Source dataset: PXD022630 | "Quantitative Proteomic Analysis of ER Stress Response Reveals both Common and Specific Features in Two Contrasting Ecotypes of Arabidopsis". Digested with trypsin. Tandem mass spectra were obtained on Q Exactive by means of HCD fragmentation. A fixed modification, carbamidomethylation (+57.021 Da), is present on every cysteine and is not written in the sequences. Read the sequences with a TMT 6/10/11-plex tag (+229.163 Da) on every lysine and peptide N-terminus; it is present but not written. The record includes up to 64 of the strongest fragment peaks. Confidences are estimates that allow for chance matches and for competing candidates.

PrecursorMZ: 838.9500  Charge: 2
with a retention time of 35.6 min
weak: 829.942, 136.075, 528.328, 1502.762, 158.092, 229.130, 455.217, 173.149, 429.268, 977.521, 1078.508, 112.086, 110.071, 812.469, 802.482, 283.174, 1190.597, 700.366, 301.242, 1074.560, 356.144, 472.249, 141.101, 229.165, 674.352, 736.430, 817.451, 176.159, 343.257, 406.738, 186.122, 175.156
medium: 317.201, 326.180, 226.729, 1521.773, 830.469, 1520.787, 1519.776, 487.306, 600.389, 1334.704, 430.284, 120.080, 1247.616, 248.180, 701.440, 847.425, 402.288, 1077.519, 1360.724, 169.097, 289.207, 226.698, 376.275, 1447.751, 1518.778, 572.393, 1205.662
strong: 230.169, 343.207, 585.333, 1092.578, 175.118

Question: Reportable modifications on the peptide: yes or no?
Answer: Negative.

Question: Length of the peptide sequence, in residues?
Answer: Residue count: 13.

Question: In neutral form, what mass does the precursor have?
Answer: 1675.885 Da, the result of (m/z minus 1.00728) times 2.

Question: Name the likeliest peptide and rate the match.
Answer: SLGLTEFDIEPAR
Confidence: near certain, 99%

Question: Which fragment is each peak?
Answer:
| m/z | ion |
|---|---|
| 230.169 | cleaved tag |
| 343.207 | y3 |
| 585.333 | y5 |
| 1092.578 | b8 |
| 175.118 | y1 |
| 317.201 | b1 |
| 326.180 | y3-17 |
| 830.469 | b6 |
| 487.306 | b3 |
| 600.389 | b4 |
| 1334.704 | b10 |
| 430.284 | b2 |
| 120.080 | imm. F |
| 1247.616 | y11 |
| 701.440 | b5 |
| 847.425 | y7 |
| 402.288 | a2 |
| 1077.519 | y9 |
| 1360.724 | y12 |
| 169.097 | int(PA) |
| 289.207 | a1 |
| 572.393 | a4 |
| 1205.662 | b9 |
| 829.942 | precursor-18^2+ |
| 1502.762 | b12 |
| 158.092 | y1-17 |
| 229.130 | y2-17 |
| 455.217 | y4-17 |
| 1078.508 | y9 isotope |
| 112.086 | imm. R-17 |
| 812.469 | b6-18 |
| 802.482 | a6 |
| 1190.597 | y10 |
| 700.366 | y6 |
| 1074.560 | b8-18 |
| 472.249 | y4 |
| 141.101 | int(PA-28) |